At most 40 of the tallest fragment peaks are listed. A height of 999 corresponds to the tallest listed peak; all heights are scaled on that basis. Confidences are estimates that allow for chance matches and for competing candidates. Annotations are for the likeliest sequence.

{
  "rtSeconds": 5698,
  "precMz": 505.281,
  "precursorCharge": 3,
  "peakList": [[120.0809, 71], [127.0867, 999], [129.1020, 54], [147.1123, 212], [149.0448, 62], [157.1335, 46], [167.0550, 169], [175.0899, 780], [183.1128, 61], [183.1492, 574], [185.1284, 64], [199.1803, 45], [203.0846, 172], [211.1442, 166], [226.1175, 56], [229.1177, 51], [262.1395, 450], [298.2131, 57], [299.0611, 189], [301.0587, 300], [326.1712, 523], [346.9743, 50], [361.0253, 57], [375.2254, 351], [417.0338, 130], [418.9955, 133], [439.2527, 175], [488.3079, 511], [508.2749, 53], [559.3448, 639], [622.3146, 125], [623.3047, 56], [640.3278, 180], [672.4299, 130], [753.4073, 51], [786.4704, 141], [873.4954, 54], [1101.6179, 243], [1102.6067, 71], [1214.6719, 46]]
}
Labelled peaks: 147.1123 is y1; 262.1395 is y2; 375.2254 is y3; 488.3079 is y4; 559.3448 is y5; 672.4299 is y6; 786.4704 is y7; 873.4954 is y8; 1101.6179 is y10; 203.0846 is b2; 129.1020 is y1-H2O; 175.0899 is a2; 157.1335 is int LA-CO; 183.1492 is int PI-CO; 185.1284 is int LA; 211.1442 is int PI; 229.1177 is int ID; 298.2131 is int LAL; 326.1712 is int PID; 439.2527 is int PIDL; 640.3278 is int PIDLSN
Possible identities: {"AMPIDLSNLALLDK": "99%"}
Formula: C67H116N16O21S; Calculated monoisotopic mass: 1512.8222 Da; Matched intensity: 67%; Bond coverage: 10 of 13; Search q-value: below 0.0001; From protein: Large ribosomal subunit protein uL24 (rplX, A1B038); Organism: Paracoccus denitrificans; Precursor neutral mass: 1512.821 Da

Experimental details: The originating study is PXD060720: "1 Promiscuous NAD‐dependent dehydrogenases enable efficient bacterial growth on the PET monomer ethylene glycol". Sample source (organism): Paracoccus denitrificans SD1. Sample conditions: material: cells. Proteins were digested with trypsin. Measured on Orbitrap Exploris 480 (HCD).